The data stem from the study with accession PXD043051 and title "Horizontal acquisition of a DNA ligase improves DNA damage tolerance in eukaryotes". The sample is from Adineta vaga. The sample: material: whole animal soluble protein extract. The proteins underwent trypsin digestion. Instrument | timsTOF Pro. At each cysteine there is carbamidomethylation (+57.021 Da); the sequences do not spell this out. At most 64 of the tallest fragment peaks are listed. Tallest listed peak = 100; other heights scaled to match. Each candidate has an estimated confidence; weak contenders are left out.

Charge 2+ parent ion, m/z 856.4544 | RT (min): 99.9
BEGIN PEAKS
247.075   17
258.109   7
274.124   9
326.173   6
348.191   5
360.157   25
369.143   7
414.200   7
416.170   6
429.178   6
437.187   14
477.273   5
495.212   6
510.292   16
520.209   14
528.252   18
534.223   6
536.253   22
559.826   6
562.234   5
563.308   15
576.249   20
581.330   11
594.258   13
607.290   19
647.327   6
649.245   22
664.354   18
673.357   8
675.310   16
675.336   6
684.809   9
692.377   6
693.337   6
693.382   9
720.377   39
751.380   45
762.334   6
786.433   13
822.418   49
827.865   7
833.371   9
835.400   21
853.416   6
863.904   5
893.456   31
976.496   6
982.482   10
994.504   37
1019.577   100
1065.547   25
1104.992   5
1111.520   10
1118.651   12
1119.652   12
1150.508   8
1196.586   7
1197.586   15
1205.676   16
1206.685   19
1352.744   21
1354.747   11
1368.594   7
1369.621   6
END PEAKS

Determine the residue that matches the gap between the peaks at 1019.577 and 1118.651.
The interval measures 99.074 and matches valine (V), residue mass 99.068.

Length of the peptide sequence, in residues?
Residue count: 15.

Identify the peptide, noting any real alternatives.
DMIFSVPDLIAYISK (prob. 99%)

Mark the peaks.
1019.577 is y9; 360.157 is b3; 1352.744 is y12; 576.249 is b5-H2O; 1206.685 is y11 M+1; 247.075 is b2; 675.310 is b6-H2O; 1205.676 is y11; 510.292 is y4; 594.258 is b5; 1119.652 is y10 M+1; 1118.651 is y10; 581.330 is y5; 673.357 is internal-PDLIAY; 326.173 is internal-PDL; 559.826 is y10++; 348.191 is internal-IFS
Likely interfering peptide: LCYVALDFEQEMATAASTSSLEK, charge 3, m/z 855.40; its peaks: 274.124 is b2; 437.187 is b3; 536.253 is b4; 563.308 is y5; 607.290 is b5; 664.354 is y6; 720.377 is b6; 751.380 is y7; 822.418 is y8; 835.400 is b7; 893.456 is y9; 994.504 is y10; 1065.547 is y11; 1111.520 is b9; 1196.586 is y12